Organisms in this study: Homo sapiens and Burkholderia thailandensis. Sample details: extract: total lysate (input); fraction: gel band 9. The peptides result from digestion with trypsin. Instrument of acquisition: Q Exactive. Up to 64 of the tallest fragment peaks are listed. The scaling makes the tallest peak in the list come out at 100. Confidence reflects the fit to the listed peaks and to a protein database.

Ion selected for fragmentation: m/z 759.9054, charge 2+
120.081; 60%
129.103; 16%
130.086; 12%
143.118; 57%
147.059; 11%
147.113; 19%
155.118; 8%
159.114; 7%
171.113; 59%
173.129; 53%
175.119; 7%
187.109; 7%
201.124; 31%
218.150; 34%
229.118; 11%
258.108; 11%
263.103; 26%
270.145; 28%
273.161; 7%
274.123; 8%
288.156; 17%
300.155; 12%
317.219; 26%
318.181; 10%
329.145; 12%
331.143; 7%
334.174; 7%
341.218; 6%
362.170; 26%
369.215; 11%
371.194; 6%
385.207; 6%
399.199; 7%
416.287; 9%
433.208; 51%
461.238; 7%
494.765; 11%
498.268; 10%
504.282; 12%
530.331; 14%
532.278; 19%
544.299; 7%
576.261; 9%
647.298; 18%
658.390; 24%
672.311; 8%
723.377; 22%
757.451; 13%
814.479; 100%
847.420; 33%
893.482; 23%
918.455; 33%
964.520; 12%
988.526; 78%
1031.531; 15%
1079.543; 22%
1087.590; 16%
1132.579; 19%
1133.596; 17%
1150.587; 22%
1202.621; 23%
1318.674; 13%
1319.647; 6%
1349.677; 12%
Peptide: TVSVTLASLADDQAK, 0.99
Mods: none
Calculated mass: 1517.7937 Da
Matched intensity: 29%
Bond coverage: 11 of 14
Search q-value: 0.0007
From protein: Probable periplasmic serine endoprotease DegP-like (C7S16_2775, A0AAW9CYL9)
Precursor neutral mass: 1517.796 Da
Peaks accounted for: 129.103 y1-H2O, 130.086 y1-NH3, 147.113 y1, 173.129 a2, 201.124 b2, 218.150 y2, 270.145 b3-H2O, 288.156 b3, 300.155 int LAD, 369.215 b4-H2O, 461.238 y4, 576.261 y5, 647.298 y6, 847.420 y8, 918.455 y9, 1031.531 y10, 1132.579 y11, 1318.674 y13